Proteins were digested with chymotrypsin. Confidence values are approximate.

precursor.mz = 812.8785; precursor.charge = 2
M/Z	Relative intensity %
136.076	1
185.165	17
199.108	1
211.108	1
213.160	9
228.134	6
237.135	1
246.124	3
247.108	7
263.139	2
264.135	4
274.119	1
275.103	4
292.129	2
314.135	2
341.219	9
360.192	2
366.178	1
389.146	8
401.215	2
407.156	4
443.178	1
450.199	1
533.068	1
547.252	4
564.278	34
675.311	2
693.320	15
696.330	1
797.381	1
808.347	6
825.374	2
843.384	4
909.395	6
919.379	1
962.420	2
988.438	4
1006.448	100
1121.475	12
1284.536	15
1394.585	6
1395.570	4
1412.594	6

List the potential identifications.
IVQYDPTDEPREY
Posterior probability: 0.99

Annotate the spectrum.
| m/z | ion |
|---|---|
| 564.278 | y4 |
| 693.320 | y5 |
| 808.347 | y6 |
| 909.395 | y7 |
| 1006.448 | y8 |
| 1121.475 | y9 |
| 1284.536 | y10 |
| 1412.594 | y11 |
| 213.160 | b2 |
| 341.219 | b3 |
| 450.199 | y3-NH3 |
| 547.252 | y4-NH3 |
| 675.311 | y5-H2O |
| 988.438 | y8-H2O |
| 1394.585 | y11-H2O |
| 1395.570 | y11-NH3 |
| 185.165 | a2 |
| 199.108 | PT internal |
| 228.134 | VQ internal |
| 264.135 | QY-CO internal |
| 292.129 | QY internal |
| 314.135 | DPT internal |
| 407.156 | QYD internal |
| 443.178 | PTDE internal |
| 696.330 | PTDEPR internal |
| 136.076 | imm. Y |

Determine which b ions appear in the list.
b2 and b3.

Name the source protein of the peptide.
ATP-dependent RNA helicase (B0511.6, O61815), residues 386 to 398.

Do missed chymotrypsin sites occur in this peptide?
1 altogether: after Y4.

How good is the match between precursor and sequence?
The theoretical m/z is 812.8781, which gives an error of +0.5 ppm.